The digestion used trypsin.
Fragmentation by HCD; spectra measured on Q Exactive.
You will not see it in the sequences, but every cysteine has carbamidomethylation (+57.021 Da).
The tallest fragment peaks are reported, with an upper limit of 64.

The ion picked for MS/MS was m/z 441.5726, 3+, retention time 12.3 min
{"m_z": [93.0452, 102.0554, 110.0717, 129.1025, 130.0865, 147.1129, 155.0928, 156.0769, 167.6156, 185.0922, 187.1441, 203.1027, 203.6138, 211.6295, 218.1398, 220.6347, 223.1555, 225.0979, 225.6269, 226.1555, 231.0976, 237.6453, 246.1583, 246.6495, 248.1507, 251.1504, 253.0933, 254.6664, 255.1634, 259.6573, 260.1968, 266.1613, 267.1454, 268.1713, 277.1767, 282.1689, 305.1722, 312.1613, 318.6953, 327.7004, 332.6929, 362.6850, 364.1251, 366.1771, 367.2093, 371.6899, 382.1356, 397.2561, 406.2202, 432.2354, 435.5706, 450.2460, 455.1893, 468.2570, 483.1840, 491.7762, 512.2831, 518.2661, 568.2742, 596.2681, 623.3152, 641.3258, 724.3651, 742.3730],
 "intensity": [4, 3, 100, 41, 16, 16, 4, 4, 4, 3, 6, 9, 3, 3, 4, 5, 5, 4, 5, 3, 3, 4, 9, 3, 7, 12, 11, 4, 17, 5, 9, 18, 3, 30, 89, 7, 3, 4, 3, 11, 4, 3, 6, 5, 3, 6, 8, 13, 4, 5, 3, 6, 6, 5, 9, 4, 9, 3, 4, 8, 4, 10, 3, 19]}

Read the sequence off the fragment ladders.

A neutral mass of 1321.696 Da follows from the precursor at m/z 441.5726 with charge 3+.

y ladder as read from the C-terminus, with water plus a proton (19.018) as the base:
y1 147.1129: +128.0951 = K
y2 260.1968: +113.0839 = L/I
y3 397.2561: +137.0593 = H
y4 512.2831: +115.0270 = D
y5 641.3258: +129.0427 = E
y6 742.3730: +101.0472 = T
Step from the last y ion to MH+: 580.33 = a gap of unknown composition

The b series is read from the N-terminus and starts from a proton (1.007):
b2 266.1613: +265.1540 = a gap consistent with H + K
b3 367.2093: +101.0480 = T
b4 468.2570: +101.0477 = T

The complement of y 742.3730 lies 113.08 from b 468.2570: L/I

These steps get as far as <gap 265.1540>TTLTEDHLK, leaving the gaps open. L = Leu or Ile.

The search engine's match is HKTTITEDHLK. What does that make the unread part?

Gap 265.1540 -> HK (265.154)
The peptide's calculated mass is 1321.699 Da.

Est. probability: 0.99
Peak assignments:
147.1129 y1
260.1968 y2
397.2561 y3
512.2831 y4
641.3258 y5
742.3730 y6
371.6899 y6++
266.1613 b2
367.2093 b3
468.2570 b4
406.2202 b7++
129.1025 y1-H2O
130.0865 y1-NH3
623.3152 y5-H2O
312.1613 y5-H2O++
724.3651 y6-H2O
362.6850 y6-H2O++
248.1507 b2-H2O
450.2460 b4-H2O
225.6269 b4-H2O++
282.1689 b5-H2O++
332.6929 b6-H2O++
435.5706 prec-H2O+++
185.0922 internal TT-H2O
203.1027 internal TT
223.1555 internal HL-CO
225.0979 internal DH-CO
231.0976 internal TE
251.1504 internal HL
253.0933 internal DH
364.1251 internal EDH-H2O
366.1771 internal DHL
382.1356 internal EDH
483.1840 internal TEDH
102.0554 imm(E)
110.0717 imm(H)